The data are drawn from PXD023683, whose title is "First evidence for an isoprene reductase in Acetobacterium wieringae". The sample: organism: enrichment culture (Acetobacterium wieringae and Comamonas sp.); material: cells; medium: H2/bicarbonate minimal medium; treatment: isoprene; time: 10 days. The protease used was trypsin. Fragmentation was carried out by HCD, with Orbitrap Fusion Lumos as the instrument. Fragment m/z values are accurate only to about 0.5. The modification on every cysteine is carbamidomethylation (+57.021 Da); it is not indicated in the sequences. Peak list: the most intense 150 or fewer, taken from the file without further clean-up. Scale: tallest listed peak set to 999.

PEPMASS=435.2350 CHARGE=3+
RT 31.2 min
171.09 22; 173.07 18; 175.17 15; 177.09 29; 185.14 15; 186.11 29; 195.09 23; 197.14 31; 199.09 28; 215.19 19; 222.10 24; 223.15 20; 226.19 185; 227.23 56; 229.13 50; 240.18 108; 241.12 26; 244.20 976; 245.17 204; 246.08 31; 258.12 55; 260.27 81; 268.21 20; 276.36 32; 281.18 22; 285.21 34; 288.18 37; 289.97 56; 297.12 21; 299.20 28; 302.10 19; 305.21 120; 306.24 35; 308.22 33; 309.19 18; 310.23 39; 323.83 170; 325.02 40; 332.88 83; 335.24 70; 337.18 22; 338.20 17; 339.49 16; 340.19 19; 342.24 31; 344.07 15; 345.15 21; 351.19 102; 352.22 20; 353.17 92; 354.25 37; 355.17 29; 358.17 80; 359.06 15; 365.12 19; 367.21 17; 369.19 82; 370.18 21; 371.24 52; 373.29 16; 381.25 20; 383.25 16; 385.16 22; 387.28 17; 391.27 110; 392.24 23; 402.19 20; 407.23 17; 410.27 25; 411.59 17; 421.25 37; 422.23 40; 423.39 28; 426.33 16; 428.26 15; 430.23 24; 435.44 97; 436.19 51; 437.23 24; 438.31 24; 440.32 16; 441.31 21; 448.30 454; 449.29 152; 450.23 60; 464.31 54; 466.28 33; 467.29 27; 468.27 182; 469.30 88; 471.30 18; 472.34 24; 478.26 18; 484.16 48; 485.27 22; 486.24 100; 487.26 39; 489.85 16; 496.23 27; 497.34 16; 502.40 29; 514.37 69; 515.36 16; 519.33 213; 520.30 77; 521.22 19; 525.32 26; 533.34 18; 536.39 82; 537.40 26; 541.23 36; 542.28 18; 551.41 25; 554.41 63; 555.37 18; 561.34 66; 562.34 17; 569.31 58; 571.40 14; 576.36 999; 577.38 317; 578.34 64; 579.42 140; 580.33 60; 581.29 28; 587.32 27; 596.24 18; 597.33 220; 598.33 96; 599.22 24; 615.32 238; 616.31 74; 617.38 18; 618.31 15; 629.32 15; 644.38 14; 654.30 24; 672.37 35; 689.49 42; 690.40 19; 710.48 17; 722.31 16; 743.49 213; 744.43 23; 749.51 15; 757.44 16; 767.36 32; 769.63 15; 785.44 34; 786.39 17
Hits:
- EKLDELGAGFPK: 99%
Modified residues: none
Monoisotopic mass: 1302.6820 Da
Error: +0.9 ppm
Bond coverage: 9 of 11
Observed mass: 1302.683 Da
Marked peaks: y2+ +PK 244.20, y3+ +F 391.27, y4+ +G 448.30, y5+ +A 519.33, y5++ 260.27, y6+ +G 576.36, y7+ +L 689.49, b2+ +EK 258.12, b3+ +L 371.24, b4+ +D 486.24, b5+ +E 615.32, b7+ +LG 785.44, y2-H2O+ 226.19, b2-H2O+ 240.18, b3-H2O+ 353.17, b4-H2O+ 468.27, b5-H2O+ 597.33, y3+ M+1 392.24, y4+ M+1 449.29, b4+ M+1 487.26, y5+ M+1 520.30, y6+ M+1 577.38, b5+ M+1 616.31, y7+ M+1 690.40, b7+ M+1 786.39